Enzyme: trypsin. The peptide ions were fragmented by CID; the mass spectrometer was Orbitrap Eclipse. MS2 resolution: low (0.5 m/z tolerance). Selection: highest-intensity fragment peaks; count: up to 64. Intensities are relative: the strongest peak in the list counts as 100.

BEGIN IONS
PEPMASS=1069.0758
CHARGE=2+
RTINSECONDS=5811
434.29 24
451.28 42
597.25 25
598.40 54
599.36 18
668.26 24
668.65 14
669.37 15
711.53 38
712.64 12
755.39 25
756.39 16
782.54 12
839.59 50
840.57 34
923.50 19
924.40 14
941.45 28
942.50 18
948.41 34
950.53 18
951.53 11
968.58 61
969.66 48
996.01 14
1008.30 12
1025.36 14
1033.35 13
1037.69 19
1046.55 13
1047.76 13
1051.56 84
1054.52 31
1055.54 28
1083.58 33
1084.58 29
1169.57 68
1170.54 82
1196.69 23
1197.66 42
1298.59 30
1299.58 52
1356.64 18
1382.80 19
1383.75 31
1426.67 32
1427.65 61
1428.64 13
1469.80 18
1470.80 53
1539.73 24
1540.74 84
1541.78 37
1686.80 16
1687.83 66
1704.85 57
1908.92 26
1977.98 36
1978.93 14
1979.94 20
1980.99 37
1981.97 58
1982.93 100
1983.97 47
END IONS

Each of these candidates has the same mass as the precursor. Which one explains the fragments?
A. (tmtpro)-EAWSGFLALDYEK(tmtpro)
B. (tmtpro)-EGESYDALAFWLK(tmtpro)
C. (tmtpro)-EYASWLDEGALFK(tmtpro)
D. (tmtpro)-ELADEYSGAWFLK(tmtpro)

C ((tmtpro)-EYASWLDEGALFK(tmtpro)). b and y ions that find a matching peak: 3 for A, 5 for B, 22 for C and 8 for D.

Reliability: near certain
Peak assignments:
b1 434.29
y1 451.28
b2 597.25
y2 598.40
y2 13C 599.36
b3 668.26
y3 711.53
y3 13C 712.64
b4 755.39
b4 13C 756.39
y4 782.54
y5 839.59
y5 13C 840.57
b5-H2O 923.50
b5 941.45
b5 13C 942.50
y6-H2O 950.53
y6 968.58
y6 13C 969.66
b6 1054.52
y7 1083.58
b7 1169.57
y8 1196.69
b8 1298.59
y9 1382.80
b10 1426.67
y10 1469.80
b11 1539.73
y11 1540.74
y11 13C 1541.78
b12 1686.80